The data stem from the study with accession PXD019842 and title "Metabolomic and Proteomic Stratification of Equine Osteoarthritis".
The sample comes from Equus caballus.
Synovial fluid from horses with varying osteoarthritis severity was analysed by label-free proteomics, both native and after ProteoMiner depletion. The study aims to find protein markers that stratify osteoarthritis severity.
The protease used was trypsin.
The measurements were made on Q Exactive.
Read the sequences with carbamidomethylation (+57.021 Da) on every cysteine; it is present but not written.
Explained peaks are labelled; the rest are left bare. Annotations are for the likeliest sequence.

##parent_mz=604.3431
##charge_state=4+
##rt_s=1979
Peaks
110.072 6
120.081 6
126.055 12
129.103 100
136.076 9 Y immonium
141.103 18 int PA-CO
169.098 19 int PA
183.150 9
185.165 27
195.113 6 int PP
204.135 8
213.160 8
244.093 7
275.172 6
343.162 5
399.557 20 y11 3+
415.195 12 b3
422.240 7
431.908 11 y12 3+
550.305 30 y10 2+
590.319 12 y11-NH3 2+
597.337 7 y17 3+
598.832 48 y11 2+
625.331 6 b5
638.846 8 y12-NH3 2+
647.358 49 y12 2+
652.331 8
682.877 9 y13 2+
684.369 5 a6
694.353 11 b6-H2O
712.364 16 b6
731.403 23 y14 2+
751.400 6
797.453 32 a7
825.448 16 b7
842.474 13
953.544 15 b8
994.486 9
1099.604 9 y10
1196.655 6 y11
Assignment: REEPLSLKPAPPPISGPGYRPR [0.90]
Modified residues: none
Molecular formula: C109H176N32O30
Theoretical neutral mass: 2413.3230 Da
Error: +8.4 ppm
Explained intensity: 63%
Bonds covered: 9 of 21
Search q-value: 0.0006
Protein's organism: Equus caballus
Precursor neutral mass: 2413.343 Da